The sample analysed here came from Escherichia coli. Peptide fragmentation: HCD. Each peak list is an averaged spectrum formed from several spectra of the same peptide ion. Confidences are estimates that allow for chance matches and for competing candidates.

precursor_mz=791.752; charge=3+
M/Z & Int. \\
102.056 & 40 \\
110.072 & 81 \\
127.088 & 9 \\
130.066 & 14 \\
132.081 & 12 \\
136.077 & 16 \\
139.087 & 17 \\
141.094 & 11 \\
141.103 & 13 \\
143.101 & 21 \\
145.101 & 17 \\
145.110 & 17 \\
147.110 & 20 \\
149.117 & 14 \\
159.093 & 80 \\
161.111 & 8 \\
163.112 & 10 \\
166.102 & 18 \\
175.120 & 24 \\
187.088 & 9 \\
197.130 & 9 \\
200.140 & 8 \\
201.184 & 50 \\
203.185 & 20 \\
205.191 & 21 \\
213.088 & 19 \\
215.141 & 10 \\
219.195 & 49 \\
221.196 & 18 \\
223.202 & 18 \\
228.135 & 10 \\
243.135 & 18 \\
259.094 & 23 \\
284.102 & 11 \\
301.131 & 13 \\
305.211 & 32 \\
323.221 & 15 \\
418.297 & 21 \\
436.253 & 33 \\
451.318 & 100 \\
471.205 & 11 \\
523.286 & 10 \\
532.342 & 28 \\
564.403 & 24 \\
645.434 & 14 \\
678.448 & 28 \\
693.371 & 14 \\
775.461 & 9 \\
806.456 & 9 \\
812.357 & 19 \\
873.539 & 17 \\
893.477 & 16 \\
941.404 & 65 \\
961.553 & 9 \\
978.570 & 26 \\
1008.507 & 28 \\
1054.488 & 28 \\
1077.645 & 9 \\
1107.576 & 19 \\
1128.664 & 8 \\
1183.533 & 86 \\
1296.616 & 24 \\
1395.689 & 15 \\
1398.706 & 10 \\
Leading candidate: [iTRAQ8plex]-MSC[Carbamidomethyl]EELEIVWNNIK[iTRAQ8plex]
Confidence in the match: 0.99
PTMs: an iTRAQ 8-plex tag on the N-terminus, carbamidomethylation on C3 and an iTRAQ 8-plex tag on K14
Bonds covered: 11 of 13
Protein match: Serine acetyltransferase (cysE, P0A9D4)
Position in protein: 1-14
Protein's organism: Escherichia coli
Order taken from the database: C3-E4, W10-N11
Peak annotations:
mz,ion
102.056,immonium E
159.093,immonium W
305.211,cleaved tag
436.253,b1
451.318,y1
523.286,b2
564.403,y2
678.448,y3
775.461,y4-NH3
812.357,b4
941.404,b5
961.553,y5-NH3
978.570,y5
1054.488,b6
1077.645,y6
1183.533,b7
1296.616,b8
1395.689,b9